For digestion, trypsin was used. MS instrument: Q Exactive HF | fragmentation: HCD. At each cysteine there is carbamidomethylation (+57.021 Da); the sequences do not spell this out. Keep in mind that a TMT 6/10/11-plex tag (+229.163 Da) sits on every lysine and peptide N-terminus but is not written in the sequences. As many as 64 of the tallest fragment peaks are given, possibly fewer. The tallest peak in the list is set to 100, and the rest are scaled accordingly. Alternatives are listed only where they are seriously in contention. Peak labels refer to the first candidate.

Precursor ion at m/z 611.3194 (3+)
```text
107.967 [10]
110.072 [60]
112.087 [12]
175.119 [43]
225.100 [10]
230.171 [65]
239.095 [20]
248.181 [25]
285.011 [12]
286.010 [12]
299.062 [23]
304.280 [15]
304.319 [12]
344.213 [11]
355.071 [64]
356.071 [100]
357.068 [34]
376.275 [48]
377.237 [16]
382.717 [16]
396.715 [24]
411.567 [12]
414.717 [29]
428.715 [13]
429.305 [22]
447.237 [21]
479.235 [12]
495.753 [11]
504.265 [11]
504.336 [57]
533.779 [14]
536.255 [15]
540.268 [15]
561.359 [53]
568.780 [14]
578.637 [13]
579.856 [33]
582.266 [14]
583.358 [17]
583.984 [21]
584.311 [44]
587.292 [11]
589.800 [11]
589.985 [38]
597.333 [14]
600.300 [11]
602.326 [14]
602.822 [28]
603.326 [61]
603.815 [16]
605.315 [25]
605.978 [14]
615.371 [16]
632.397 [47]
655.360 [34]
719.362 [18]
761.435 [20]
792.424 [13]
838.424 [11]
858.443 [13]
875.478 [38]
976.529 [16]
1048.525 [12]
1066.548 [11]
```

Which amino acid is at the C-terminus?
Lysine, K.

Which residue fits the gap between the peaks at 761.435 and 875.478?
A gap of 114.043 fits asparagine (N), residue mass 114.043.

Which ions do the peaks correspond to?
immonium H = 110.072 | cleaved tag = 230.171 | b1 = 344.213 | y1 = 376.275 | b5++ = 428.715 | a2 = 429.305 | b6++ = 479.235 | y2 = 504.336 | b7++ = 536.255 | prec-CH4SO+++ = 589.985 | prec-H2O+++ = 605.315 | y3-NH3 = 615.371 | y3 = 632.397 | b4-CH4SO = 655.360 | b4 = 719.362 | y4 = 761.435 | b5-CH4SO = 792.424 | y5-NH3 = 858.443 | y5 = 875.478 | y6 = 976.529

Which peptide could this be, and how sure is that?
NIM(ox)DHTNEQQK
Chance of being right: 0.99
Other candidates: nothing close

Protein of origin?
Kinesin-like protein KIF3C (Kif3c, O55165), residues 529 to 539.

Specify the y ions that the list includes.
y1, y2, y3, y4, y5 and y6.